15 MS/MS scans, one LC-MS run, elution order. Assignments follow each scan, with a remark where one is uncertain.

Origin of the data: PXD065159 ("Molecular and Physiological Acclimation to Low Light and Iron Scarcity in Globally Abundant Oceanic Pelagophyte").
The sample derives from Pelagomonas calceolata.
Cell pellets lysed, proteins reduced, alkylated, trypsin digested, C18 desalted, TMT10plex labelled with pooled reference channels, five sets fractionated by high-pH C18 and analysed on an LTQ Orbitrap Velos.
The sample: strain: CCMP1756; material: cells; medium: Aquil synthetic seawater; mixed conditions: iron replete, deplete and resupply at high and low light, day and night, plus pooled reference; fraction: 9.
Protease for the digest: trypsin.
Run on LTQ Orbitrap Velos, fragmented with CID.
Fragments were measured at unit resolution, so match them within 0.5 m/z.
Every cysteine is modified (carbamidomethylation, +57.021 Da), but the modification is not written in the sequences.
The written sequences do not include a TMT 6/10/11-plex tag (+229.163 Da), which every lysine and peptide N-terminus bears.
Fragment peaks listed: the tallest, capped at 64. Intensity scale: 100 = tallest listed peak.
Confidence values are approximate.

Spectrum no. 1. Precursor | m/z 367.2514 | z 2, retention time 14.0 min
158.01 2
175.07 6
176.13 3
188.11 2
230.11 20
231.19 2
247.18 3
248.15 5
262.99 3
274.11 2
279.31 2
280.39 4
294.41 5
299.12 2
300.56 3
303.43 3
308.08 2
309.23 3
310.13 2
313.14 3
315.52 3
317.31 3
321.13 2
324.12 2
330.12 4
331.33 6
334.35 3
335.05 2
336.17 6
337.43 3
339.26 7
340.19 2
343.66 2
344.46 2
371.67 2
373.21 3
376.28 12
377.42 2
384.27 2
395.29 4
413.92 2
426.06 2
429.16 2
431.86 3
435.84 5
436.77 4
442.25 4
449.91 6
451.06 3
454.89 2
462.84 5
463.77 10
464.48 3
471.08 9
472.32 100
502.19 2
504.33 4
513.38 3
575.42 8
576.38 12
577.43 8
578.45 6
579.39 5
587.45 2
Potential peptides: unknown

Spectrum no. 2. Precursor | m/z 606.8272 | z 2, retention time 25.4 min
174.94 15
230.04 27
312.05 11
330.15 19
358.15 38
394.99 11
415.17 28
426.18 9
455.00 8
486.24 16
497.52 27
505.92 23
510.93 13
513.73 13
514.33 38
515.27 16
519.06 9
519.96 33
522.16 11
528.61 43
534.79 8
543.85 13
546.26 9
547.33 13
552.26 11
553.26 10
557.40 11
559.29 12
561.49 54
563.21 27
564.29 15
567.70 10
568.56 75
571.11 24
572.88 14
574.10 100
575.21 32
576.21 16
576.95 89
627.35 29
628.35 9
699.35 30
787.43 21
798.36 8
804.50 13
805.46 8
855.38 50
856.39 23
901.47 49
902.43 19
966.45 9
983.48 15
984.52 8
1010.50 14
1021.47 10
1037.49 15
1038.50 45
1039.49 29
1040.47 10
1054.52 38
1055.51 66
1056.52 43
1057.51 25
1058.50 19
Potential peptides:
#1 QGVLCNHR	99%
Annotated peaks: {"174.94": "y1+", "312.05": "y2+", "330.15": "a1+", "358.15": "b1+", "415.17": "b2+", "426.18": "y3+", "486.24": "a3+", "514.33": "b3+", "515.27": "b3+ 13C", "519.96": "b7++", "627.35": "b4+", "628.35": "b4+ 13C", "699.35": "y5+", "787.43": "b5+", "798.36": "y6+", "855.38": "y7+", "856.39": "y7+ 13C", "901.47": "b6+", "902.43": "b6+ 13C", "1010.50": "a7+", "1021.47": "b7-NH3+", "1038.50": "b7+", "1039.49": "b7+ 13C"}

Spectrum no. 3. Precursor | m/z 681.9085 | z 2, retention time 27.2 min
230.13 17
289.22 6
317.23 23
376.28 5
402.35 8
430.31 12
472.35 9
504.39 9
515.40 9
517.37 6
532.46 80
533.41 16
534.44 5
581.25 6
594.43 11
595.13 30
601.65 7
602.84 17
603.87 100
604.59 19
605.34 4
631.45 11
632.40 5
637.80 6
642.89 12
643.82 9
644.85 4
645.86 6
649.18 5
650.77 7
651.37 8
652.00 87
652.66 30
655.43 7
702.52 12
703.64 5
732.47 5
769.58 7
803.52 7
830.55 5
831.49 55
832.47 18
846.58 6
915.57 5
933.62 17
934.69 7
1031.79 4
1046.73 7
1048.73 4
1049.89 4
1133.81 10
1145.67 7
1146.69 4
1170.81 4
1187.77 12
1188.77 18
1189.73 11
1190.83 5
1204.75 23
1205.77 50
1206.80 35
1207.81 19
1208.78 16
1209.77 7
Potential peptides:
#1 SISNAEKR	99%
Annotated peaks: {"289.22": "a1+", "317.23": "b1+", "402.35": "a2+", "430.31": "b2+", "515.40": "y2-NH3+", "517.37": "b3+", "532.46": "y2+", "533.41": "y2+ 13C", "595.13": "b7++", "631.45": "b4+", "632.40": "b4+ 13C", "702.52": "b5+", "703.64": "b5+ 13C", "732.47": "y4+", "803.52": "a6+", "831.49": "b6+", "832.47": "b6+ 13C", "846.58": "y5+", "915.57": "y6-H2O+", "933.62": "y6+", "934.69": "y6+ 13C", "1046.73": "y7+", "1170.81": "b7-H2O+", "1188.77": "b7+", "1189.73": "b7+ 13C"}

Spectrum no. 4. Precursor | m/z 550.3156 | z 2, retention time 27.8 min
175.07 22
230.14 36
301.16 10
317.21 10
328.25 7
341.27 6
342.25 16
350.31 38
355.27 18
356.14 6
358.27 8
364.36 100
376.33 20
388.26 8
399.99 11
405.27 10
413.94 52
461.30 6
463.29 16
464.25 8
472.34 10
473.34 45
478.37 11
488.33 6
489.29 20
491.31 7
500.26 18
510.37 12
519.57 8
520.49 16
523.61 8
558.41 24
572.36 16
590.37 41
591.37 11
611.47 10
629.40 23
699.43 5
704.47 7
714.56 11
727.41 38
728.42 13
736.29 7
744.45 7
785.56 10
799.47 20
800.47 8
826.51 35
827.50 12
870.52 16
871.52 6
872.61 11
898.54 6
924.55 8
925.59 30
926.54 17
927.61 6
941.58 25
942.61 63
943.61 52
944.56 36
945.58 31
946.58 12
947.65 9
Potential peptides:
#1 AGMTHVVR	99%
Annotated peaks: {"175.07": "y1+", "301.16": "b1+", "341.27": "b2-NH3+", "355.27": "y3-H2O+", "356.14": "y3-H2O+ 13C", "358.27": "b2+", "364.36": "b5++", "413.94": "b6++", "461.30": "a3+", "489.29": "b3+", "510.37": "y4+", "572.36": "b4-H2O+", "590.37": "b4+", "591.37": "b4+ 13C", "611.47": "y5+", "699.43": "a5+", "727.41": "b5+", "728.42": "b5+ 13C", "799.47": "y7+", "800.47": "y7+ 13C", "826.51": "b6+", "827.50": "b6+ 13C", "925.59": "b7+", "926.54": "b7+ 13C"}

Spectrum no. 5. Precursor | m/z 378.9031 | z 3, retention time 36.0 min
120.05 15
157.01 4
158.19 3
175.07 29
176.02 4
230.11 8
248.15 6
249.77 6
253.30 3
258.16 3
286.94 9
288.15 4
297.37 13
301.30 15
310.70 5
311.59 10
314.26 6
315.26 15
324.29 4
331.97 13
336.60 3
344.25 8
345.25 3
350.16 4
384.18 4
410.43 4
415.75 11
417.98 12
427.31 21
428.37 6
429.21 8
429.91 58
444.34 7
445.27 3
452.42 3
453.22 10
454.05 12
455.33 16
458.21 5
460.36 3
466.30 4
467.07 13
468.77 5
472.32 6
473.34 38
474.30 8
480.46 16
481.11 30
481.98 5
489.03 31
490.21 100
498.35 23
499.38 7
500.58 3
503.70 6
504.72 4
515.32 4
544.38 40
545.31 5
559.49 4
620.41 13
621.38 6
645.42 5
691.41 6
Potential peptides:
#1 AATFALRR	75%
Annotated peaks: {"120.05": "immonium F", "175.07": "y1+", "301.30": "b1+", "331.97": "y5++", "344.25": "a2+", "417.98": "y7++", "427.31": "y3-NH3+", "428.37": "y3-NH3+ 13C", "444.34": "y3+", "455.33": "b3-H2O+", "473.34": "b3+", "474.30": "b3+ 13C", "481.11": "b7++", "498.35": "y4-NH3+", "499.38": "y4-NH3+ 13C", "515.32": "y4+", "620.41": "b4+", "621.38": "b4+ 13C", "691.41": "b5+"}

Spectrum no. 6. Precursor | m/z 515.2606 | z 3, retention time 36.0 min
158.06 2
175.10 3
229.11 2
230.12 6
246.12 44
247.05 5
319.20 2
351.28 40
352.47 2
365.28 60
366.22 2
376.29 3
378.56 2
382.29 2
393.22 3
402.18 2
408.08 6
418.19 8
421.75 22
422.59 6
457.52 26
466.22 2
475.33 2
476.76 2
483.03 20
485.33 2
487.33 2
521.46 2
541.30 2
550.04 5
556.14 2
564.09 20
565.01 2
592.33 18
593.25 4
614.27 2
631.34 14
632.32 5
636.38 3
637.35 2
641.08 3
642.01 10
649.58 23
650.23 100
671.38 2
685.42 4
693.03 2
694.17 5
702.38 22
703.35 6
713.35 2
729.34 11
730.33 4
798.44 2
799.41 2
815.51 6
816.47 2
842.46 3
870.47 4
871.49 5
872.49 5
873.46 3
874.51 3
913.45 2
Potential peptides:
#1 MCAHLANVGDAR	99%
Annotated peaks: {"175.10": "y1+", "229.11": "y2-NH3+", "246.12": "y2+", "365.28": "b4++", "418.19": "y4+", "421.75": "b5++", "457.52": "b6++", "564.09": "b8++", "614.27": "y6-NH3+", "631.34": "y6+", "632.32": "y6+ 13C", "650.23": "b10++", "702.38": "y7+", "703.35": "y7+ 13C", "729.34": "b4+", "730.33": "b4+ 13C", "815.51": "y8+", "816.47": "y8+ 13C", "842.46": "b5+", "913.45": "b6+"}

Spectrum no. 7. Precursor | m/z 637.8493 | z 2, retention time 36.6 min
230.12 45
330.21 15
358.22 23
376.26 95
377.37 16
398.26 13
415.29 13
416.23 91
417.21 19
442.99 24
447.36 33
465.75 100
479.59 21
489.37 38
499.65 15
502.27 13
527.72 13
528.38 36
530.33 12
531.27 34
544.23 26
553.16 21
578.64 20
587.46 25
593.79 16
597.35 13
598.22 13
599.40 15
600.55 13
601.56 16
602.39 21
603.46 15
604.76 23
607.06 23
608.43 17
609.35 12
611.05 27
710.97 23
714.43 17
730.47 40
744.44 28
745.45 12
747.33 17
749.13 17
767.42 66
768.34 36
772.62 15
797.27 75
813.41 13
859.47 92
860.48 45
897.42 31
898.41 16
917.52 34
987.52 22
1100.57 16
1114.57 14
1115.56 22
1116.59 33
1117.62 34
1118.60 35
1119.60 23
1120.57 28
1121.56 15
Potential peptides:
#1 QGLSEDQLR	99%
Annotated peaks: {"330.21": "a1+", "358.22": "b1+", "398.26": "b2-NH3+ or y3-H2O+", "415.29": "b2+", "416.23": "y3+", "417.21": "y3+ 13C", "528.38": "b3+", "531.27": "y4+", "597.35": "b4-H2O+", "744.44": "b5+", "745.45": "b5+ 13C", "747.33": "y6+", "859.47": "b6+", "860.48": "y7+", "917.52": "y8+", "987.52": "b7+", "1100.57": "b8+"}

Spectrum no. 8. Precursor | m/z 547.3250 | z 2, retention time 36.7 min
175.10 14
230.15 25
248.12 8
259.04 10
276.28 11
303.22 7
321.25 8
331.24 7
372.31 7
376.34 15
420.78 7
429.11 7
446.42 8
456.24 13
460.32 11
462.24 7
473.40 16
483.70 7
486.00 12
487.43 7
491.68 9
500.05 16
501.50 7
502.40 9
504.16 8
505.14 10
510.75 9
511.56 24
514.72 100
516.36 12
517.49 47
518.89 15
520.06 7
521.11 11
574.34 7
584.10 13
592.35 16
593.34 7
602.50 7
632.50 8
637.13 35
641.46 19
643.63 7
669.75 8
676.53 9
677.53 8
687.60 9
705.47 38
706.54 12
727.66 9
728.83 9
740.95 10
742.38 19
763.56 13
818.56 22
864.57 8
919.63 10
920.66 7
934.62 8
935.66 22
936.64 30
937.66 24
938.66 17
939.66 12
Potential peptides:
#1 TSSSLLTR	95%
Annotated peaks: {"175.10": "y1+", "276.28": "y2+", "303.22": "a1+", "331.24": "b1+", "372.31": "y3-NH3+", "487.43": "b3-H2O+", "502.40": "y4+", "574.34": "b4-H2O+", "592.35": "b4+", "593.34": "b4+ 13C", "676.53": "y6+", "705.47": "b5+", "706.54": "b5+ 13C", "763.56": "y7+", "818.56": "b6+", "919.63": "b7+", "920.66": "b7+ 13C"}

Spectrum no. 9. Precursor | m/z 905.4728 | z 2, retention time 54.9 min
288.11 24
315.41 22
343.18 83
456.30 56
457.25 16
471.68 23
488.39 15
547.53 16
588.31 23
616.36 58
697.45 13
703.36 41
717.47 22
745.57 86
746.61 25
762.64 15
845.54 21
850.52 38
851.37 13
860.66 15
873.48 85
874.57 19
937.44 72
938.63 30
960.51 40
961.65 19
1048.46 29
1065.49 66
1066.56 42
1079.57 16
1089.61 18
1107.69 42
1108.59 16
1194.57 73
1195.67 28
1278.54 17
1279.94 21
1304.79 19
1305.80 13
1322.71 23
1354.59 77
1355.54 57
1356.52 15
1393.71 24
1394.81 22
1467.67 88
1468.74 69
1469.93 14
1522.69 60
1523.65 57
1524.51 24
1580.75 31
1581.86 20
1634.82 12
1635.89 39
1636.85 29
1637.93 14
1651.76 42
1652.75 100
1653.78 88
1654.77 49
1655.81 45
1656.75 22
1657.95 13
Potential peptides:
#1 LLCEQSFSQAELR	99%
Annotated peaks: {"288.11": "y2+", "343.18": "b1+", "456.30": "b2+", "457.25": "b2+ 13C", "488.39": "y4+", "588.31": "a3+", "616.36": "y5+ or b3+", "703.36": "y6+", "717.47": "a4+", "745.57": "b4+", "746.61": "b4+ 13C", "845.54": "a5+", "850.52": "y7+", "851.37": "y7+ 13C", "873.48": "b5+", "874.57": "b5+ 13C", "937.44": "y8+", "938.63": "y8+ 13C", "960.51": "b6+", "961.65": "b6+ 13C", "1048.46": "y9-NH3+", "1065.49": "y9+", "1066.56": "y9+ 13C", "1079.57": "a7+", "1089.61": "b7-H2O+", "1107.69": "b7+", "1108.59": "b7+ 13C", "1194.57": "y10+", "1195.67": "y10+ 13C", "1322.71": "b9+", "1354.59": "y11+", "1355.54": "y11+ 13C", "1393.71": "b10+", "1394.81": "b10+ 13C", "1467.67": "y12+", "1468.74": "y12+ 13C", "1522.69": "b11+", "1523.65": "b11+ 13C", "1635.89": "b12+", "1636.85": "b12+ 13C"}

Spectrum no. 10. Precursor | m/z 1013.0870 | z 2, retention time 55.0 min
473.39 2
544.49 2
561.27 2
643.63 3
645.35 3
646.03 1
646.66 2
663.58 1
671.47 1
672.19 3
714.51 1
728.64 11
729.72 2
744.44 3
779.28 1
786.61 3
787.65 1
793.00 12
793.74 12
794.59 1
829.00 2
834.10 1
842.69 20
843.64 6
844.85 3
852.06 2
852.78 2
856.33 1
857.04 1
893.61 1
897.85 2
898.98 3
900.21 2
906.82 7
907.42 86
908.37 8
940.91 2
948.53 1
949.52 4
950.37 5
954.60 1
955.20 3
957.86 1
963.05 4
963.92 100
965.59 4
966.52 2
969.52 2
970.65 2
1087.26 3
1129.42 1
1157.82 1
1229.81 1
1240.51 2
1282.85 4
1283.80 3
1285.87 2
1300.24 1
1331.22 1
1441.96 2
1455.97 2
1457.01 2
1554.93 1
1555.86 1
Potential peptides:
#1 ELEAVVGRVVVFEPPR	30%
#2 DINARRDNGTLPPK	20%
Annotated peaks, taking the likeliest candidate: {"645.35": "y5+", "744.44": "y6+", "842.69": "a6+"}

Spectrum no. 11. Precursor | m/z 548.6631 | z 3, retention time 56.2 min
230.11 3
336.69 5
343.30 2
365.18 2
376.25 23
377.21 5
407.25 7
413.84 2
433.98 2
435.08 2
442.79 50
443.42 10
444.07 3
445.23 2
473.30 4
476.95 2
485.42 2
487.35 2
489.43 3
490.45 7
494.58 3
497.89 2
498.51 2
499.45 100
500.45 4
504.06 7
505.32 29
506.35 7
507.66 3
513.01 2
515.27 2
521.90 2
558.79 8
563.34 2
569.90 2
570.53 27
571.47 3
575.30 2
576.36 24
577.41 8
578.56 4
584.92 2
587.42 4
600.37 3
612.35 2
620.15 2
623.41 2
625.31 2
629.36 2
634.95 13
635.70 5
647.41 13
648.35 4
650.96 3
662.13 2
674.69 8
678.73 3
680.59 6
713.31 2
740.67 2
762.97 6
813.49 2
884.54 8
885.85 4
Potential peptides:
#1 LAAAEQALAAEK	99%
Annotated peaks: {"343.30": "b1+", "376.25": "y1+", "377.21": "y1+ 13C", "442.79": "b7++", "487.35": "y2-H2O+", "499.45": "b8++", "505.32": "y2+", "506.35": "y2+ 13C", "570.53": "b10++", "576.36": "y3+", "577.41": "y3+ 13C", "634.95": "b11++", "647.41": "y4+", "648.35": "y4+ 13C", "884.54": "b7+"}

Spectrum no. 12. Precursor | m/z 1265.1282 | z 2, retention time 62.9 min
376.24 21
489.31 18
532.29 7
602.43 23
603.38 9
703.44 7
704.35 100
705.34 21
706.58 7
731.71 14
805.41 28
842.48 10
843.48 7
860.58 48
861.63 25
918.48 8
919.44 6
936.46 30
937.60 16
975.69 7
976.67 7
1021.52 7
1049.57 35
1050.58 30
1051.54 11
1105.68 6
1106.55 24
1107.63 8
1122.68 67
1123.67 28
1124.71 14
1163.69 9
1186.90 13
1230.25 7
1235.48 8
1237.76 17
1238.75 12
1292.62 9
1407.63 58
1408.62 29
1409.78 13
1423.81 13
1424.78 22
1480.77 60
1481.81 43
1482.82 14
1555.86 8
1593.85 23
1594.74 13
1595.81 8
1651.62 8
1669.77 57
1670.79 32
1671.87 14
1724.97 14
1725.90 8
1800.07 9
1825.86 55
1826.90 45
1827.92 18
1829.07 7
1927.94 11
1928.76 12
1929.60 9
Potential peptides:
#1 STNGDTMLGGEDFDEELLK	99%
Annotated peaks: {"376.24": "y1+", "489.31": "y2+", "532.29": "b3+", "602.43": "y3+", "603.38": "y3+ 13C", "703.44": "y10-H2O++", "704.35": "b5+", "705.34": "b5+ 13C", "805.41": "b6+", "842.48": "y5-H2O+", "860.58": "y5+", "861.63": "y5+ 13C", "918.48": "b7-H2O+", "936.46": "b7+", "937.60": "b7+ 13C", "975.69": "y6+", "1021.52": "a8+", "1049.57": "b8+", "1105.68": "y7-NH3+", "1106.55": "b9+", "1107.63": "b9+ 13C", "1122.68": "y7+", "1123.67": "y7+ 13C", "1163.69": "b10+", "1237.76": "y8+", "1238.75": "y8+ 13C", "1292.62": "b11+", "1407.63": "b12+", "1408.62": "b12+ 13C", "1423.81": "y10+", "1480.77": "y11+", "1481.81": "y11+ 13C", "1593.85": "y12+", "1594.74": "y12+ 13C", "1651.62": "b14-H2O+", "1669.77": "b14+", "1670.79": "b14+ 13C", "1724.97": "y13+", "1725.90": "y13+ 13C", "1825.86": "y14+", "1826.90": "y14+ 13C", "1927.94": "b16+", "1928.76": "b16+ 13C"}

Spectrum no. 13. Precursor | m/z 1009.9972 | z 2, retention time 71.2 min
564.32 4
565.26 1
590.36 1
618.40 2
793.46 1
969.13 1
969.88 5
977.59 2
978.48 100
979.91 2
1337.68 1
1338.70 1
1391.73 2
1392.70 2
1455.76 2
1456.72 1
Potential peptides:
#1 GMSIM(+15.99)NSFINDIFER	55%
Annotated peaks: {"564.32": "y4+", "565.26": "y4+ 13C", "618.40": "b4+", "793.46": "y6+", "1455.76": "b11+", "1456.72": "b11+ 13C"}

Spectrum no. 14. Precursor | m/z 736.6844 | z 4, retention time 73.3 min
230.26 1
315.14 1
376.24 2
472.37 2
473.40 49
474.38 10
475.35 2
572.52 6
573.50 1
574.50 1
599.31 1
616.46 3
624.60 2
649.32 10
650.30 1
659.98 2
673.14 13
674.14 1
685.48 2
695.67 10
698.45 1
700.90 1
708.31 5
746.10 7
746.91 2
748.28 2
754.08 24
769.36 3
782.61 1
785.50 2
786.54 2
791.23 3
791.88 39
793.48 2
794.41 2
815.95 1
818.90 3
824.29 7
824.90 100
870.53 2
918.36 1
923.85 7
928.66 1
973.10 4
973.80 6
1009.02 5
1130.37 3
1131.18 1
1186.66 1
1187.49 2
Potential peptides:
#1 KFPFGVLAATPEEVAQDLVPK	99%
Annotated peaks: {"473.40": "y2+", "474.38": "y2+ 13C", "572.52": "y3+", "573.50": "y3+ 13C", "624.60": "b7++", "659.98": "b8++", "695.67": "b9++", "746.10": "b10++", "785.50": "b11-H2O++", "923.85": "b13++", "973.10": "b14++", "1130.37": "b17++"}

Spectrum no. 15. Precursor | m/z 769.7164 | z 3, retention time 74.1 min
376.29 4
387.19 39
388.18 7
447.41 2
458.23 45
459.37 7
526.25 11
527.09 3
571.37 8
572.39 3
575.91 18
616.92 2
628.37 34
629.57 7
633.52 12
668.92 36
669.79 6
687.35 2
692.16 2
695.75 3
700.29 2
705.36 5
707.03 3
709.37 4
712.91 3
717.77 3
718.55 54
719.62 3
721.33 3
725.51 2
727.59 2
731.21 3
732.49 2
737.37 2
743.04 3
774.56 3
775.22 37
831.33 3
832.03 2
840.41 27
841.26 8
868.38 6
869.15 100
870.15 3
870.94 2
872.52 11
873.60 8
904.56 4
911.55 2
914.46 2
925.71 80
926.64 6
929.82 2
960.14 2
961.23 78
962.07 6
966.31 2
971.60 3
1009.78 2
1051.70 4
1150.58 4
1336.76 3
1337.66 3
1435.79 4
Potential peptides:
#1 GGVEDCGFVDAVLMGLAPDR	99%
Annotated peaks: {"387.19": "y3+", "388.18": "y3+ 13C", "458.23": "y4+", "459.37": "y4+ 13C", "526.25": "b8++", "571.37": "y5+", "575.91": "b9++", "628.37": "y6+", "629.57": "y6+ 13C", "633.52": "b10++", "668.92": "b11++", "687.35": "b5+", "709.37": "b12-H2O++", "718.55": "b12++", "775.22": "b13++", "840.41": "b14++", "869.15": "b15++", "872.52": "y8+", "873.60": "y8+ 13C", "904.56": "b7+", "925.71": "b16++", "961.23": "b17++", "971.60": "y9+", "1150.58": "b9+", "1336.76": "b11+", "1337.66": "b11+ 13C", "1435.79": "b12+"}